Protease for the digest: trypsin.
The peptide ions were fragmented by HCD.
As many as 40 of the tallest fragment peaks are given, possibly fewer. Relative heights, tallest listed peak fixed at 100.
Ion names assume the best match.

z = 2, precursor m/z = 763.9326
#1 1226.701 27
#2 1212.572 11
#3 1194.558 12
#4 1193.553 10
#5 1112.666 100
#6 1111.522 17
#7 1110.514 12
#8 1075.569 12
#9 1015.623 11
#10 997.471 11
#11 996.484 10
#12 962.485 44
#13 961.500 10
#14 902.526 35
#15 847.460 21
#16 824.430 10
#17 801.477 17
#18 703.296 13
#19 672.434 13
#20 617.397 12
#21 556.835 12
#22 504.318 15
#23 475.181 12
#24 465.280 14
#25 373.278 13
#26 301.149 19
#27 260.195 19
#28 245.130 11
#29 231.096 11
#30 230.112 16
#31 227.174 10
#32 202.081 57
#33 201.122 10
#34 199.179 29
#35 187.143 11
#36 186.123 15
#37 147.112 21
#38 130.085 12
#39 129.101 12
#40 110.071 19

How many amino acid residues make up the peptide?
It has 14 residues.

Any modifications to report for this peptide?
No modification to report.

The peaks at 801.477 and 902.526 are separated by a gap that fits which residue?
The two peaks differ by 101.049; this matches threonine (T), residue mass 101.048.

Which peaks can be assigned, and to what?
* 1112.666 = y10
* 202.081 = b2
* 902.526 = y8
* 1226.701 = y11
* 301.149 = b3
* 801.477 = y7
* 672.434 = y6
* 556.835 = y10(2+)
* 1015.623 = y9

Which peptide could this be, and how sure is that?
  SNVNPLTEAITVLR (99%)

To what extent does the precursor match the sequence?
Using the theoretical m/z of 763.9305, one obtains an error of +2.8 ppm.